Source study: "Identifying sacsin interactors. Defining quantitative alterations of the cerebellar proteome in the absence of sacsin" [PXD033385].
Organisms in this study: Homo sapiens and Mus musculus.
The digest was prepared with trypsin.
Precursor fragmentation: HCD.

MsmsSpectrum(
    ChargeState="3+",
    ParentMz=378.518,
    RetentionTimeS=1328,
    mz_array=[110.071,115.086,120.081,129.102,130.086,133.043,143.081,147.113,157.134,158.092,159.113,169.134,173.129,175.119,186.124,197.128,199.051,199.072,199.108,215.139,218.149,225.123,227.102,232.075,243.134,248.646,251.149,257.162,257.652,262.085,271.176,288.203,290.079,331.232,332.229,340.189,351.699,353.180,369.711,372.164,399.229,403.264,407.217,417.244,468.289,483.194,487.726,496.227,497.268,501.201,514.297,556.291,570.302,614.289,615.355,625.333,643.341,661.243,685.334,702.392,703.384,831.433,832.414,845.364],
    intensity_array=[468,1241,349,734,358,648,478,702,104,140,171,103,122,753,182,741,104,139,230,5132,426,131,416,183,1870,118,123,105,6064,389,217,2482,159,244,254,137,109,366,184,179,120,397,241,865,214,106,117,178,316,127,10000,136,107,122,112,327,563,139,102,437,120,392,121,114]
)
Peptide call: AAC[+57.0215]ESFHLAK
ID confidence: 90%
Calculated mass: 1132.5335 Da
Cleavages seen: 8 of 9
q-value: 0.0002
From protein: Elongator complex protein 3 (Elp3, Q9CZX0)
Protein's organism: Mus musculus
Measured neutral mass: 1132.532 Da
Residues the ladder does not order: none
Explained peaks: 147.113 y1+ | 218.149 y2+ | 331.232 y3+ | 468.289 y4+ | 615.355 y5+ | 702.392 y6+ | 351.699 y6++ | 831.433 y7+ | 143.081 b2+ | 129.102 y1-H2O+ | 130.086 y1-NH3+ | 407.217 y7-H2O++ | 487.726 y8-NH3++ | 115.086 a2+ | 110.071 immonium H | 120.081 immonium F | 133.043 immonium C(cam)